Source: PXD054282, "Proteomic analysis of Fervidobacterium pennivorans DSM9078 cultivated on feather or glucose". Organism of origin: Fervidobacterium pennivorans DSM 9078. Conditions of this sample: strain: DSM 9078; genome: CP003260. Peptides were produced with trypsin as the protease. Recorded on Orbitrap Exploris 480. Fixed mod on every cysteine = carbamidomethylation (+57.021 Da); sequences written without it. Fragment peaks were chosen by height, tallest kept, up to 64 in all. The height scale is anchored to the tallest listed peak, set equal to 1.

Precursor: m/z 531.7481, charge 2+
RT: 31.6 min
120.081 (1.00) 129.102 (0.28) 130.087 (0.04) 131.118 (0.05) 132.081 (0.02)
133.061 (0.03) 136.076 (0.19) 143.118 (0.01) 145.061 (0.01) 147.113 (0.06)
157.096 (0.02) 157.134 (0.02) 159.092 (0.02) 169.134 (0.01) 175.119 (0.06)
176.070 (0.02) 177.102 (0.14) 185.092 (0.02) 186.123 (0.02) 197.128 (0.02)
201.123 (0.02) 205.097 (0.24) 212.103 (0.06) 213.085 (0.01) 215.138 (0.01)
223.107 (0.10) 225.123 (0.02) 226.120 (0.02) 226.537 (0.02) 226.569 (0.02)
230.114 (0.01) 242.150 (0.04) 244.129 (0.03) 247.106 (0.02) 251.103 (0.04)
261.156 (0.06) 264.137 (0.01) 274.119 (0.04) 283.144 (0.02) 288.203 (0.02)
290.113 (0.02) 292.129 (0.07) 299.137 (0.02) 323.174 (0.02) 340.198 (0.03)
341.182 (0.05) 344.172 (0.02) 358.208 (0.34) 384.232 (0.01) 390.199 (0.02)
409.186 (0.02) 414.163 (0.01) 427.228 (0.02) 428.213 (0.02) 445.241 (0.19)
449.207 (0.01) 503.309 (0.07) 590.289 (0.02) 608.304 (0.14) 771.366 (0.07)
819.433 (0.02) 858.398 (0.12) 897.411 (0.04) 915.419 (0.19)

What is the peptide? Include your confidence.
FGSYYSPNK
Estimated probability: 0.99

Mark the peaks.
- 120.081: Imm-F
- 358.208: y3+
- 129.102: y1-H2O+
- 205.097: b2+
- 136.076: Imm-Y
- 445.241: y4+
- 915.419: y8+
- 177.102: a2+
- 608.304: y5+
- 858.398: y7+
- 223.107: SY-CO internal
- 771.366: y6+
- 292.129: b3+
- 147.113: y1+
- 212.103: PN internal
- 261.156: y2+
- 341.182: y3-NH3+
- 251.103: SY internal
- 897.411: y8-H2O+
- 130.087: y1-NH3+
- 274.119: b3-H2O+
- 244.129: y2-NH3+
- 340.198: y3-H2O+
- 590.289: y5-H2O+
- 299.137: SPN internal
- 428.213: y4-NH3+
- 185.092: SP internal
- 427.228: y4-H2O+
- 157.096: SP-CO internal
- 449.207: y8-H2O++
- 145.061: GS internal
- 264.137: a3+
- 414.163: SYY internal

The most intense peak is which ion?
The signal at m/z 120.081 corresponds to Imm-F, namely the immonium ion of phenylalanine.

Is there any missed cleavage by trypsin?
Zero.

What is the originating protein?
Phosphatidate cytidylyltransferase (Ferpe_0070, H9U9N9), residues 179 to 187.

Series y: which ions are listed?
y1, y2, y3, y4, y5, y6, y7 and y8.